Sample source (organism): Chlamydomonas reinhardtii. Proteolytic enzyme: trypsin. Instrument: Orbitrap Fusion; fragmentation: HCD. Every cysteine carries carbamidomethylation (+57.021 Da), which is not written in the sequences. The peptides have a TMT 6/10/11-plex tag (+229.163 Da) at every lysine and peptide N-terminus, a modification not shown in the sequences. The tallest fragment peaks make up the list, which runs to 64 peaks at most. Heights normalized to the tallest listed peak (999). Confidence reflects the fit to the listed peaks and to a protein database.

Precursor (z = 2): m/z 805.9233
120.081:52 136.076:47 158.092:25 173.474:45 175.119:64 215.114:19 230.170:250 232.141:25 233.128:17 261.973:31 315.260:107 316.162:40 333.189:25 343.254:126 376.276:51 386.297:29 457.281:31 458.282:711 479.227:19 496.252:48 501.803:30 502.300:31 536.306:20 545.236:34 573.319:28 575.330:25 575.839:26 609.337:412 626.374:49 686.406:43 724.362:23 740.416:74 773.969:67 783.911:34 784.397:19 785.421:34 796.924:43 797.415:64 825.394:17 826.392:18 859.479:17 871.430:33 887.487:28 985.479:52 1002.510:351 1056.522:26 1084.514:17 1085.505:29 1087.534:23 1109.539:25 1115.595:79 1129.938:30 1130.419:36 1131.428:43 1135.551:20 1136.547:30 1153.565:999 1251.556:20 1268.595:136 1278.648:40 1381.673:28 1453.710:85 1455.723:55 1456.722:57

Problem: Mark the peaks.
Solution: y1 = 175.119, y2 = 232.141, y3 = 333.189, y4 = 496.252, y5 = 609.337, y6 = 724.362, y7 = 871.430, y8 = 985.479, y9 = 1056.522, y10 = 1153.565, y11 = 1268.595, b1 = 343.254, b2 = 458.282, b4 = 626.374, b5 = 740.416, b6 = 887.487, b7 = 1002.510, b8 = 1115.595, b9 = 1278.648, y1-NH3 = 158.092, y2-NH3 = 215.114, y3-NH3 = 316.162, y4-NH3 = 479.227, y10-H2O = 1135.551, y10-NH3 = 1136.547, y11-NH3 = 1251.556, a1 = 315.260, p-H2O++ = 796.924, p-NH3++ = 797.415, PANFD internal = 545.236, imm. F = 120.081, imm. Y = 136.076, intact tag = 230.170

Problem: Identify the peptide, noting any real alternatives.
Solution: IDPANFDIYTGR
How sure: 99%